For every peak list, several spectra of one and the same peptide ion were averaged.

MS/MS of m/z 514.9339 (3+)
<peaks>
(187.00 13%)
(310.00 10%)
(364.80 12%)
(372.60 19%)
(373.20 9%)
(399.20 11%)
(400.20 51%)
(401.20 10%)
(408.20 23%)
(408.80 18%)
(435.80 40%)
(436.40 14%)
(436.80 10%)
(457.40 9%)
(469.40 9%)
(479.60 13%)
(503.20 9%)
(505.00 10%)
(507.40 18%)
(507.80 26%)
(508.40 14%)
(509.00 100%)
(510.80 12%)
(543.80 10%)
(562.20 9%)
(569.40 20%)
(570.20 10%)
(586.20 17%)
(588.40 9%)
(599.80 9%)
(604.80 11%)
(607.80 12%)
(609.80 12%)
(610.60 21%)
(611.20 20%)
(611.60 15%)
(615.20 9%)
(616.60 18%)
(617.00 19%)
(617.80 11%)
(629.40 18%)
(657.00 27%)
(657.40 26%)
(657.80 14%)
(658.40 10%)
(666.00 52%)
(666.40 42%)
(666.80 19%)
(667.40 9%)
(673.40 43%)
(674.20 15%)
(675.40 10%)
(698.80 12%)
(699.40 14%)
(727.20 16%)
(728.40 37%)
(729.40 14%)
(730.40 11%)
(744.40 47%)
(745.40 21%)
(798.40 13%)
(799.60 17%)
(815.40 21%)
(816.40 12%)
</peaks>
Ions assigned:
m/z 673.40: y5
m/z 744.40: y6
m/z 815.40: y7
m/z 408.20: y7 2+
m/z 666.00: y12 2+
m/z 629.40: b6
m/z 728.40: b7
m/z 364.80: b7 2+
m/z 400.20: b8 2+
m/z 435.80: b9 2+
m/z 479.60: b10 2+
m/z 543.80: b11 2+
m/z 509.00: prec-H2O 3+
m/z 729.40: b7 isotope
m/z 745.40: y6 isotope
m/z 816.40: y7 isotope
Peptide: IVIGMDVAASEFYK [confident]
Modified residues: none
Chemical formula: C71H111N15O21S
Monoisotopic mass: 1541.7800 Da
Explained intensity: 42%
Cleavages seen: 7 of 13

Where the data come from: The material is from Danio rerio. The technique used to fragment the peptides was CID. Low-resolution MS/MS; allow 0.5 m/z on fragment masses.